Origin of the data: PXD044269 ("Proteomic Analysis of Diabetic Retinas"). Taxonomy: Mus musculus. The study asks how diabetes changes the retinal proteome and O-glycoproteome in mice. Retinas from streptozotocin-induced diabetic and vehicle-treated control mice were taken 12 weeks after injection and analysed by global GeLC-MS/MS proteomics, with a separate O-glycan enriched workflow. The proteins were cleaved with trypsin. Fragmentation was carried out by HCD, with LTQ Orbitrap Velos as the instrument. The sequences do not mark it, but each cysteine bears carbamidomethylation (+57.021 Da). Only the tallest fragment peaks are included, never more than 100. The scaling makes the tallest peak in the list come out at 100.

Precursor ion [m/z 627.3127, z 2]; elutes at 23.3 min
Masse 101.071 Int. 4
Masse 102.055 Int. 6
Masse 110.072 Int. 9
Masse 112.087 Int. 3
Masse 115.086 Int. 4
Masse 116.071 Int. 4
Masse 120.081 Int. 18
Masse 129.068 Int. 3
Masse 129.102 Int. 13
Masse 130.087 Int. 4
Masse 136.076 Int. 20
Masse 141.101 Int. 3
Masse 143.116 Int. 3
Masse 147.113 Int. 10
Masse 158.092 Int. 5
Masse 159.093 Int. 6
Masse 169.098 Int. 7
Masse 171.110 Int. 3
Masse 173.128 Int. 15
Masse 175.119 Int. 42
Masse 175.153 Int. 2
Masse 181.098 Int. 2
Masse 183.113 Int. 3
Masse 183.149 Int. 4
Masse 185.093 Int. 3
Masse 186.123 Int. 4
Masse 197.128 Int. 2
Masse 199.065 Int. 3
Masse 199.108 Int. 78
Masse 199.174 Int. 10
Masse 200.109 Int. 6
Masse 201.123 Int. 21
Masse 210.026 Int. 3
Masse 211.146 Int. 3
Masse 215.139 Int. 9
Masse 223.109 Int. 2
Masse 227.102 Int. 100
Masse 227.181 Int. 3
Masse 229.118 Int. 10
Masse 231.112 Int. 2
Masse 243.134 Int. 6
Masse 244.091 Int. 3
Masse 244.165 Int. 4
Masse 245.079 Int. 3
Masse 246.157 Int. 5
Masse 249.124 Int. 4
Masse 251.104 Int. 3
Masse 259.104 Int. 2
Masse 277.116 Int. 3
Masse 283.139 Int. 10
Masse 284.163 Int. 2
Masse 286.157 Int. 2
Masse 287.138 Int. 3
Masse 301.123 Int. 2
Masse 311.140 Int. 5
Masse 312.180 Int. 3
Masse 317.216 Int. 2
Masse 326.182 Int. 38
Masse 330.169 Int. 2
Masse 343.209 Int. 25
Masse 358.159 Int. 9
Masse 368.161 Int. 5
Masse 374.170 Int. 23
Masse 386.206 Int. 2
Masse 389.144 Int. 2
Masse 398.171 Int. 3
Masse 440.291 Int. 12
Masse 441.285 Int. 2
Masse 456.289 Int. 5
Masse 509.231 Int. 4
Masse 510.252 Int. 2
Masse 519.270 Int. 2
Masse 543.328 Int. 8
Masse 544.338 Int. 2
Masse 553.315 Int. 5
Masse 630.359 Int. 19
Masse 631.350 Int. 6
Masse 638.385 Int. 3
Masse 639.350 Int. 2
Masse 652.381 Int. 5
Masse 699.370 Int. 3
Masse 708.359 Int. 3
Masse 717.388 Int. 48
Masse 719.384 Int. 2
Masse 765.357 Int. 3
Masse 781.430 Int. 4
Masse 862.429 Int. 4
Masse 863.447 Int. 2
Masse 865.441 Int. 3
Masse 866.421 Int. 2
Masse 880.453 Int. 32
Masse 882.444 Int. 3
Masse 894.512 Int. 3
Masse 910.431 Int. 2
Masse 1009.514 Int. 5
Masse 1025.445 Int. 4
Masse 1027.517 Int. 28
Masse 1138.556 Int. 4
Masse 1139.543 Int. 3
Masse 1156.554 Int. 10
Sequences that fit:
- PEFYSSSIPAR	99%
Modifications: none | Calculated monoisotopic mass: 1252.6088 Da | Explained intensity: 71% | Cleavages seen: 10 of 10 | Termini: one end was not made by the enzyme
Peaks accounted for: {"102.055": "E immonium", "112.087": "R-NH3 immonium", "120.081": "F immonium", "136.076": "Y immonium", "141.101": "internal PA-CO", "158.092": "y1-NH3", "169.098": "internal PA", "173.128": "internal SI-CO", "175.119": "y1", "183.113": "internal SI-H2O", "183.149": "internal IP-CO", "199.108": "a2", "200.109": "a2 M+1", "201.123": "internal SI", "211.146": "internal IP", "223.109": "internal YS-CO", "227.102": "b2", "246.157": "y2", "249.124": "internal EF-CO", "251.104": "internal YS", "277.116": "internal EF", "311.140": "internal FY", "326.182": "y3-NH3", "343.209": "y3", "374.170": "b3", "398.171": "internal FYS", "456.289": "y4", "543.328": "y5", "630.359": "y6", "699.370": "y7-H2O", "717.388": "y7", "862.429": "y8-H2O", "880.453": "y8", "1009.514": "y9-H2O", "1027.517": "y9", "1138.556": "y10-H2O", "1139.543": "y10-NH3", "1156.554": "y10"}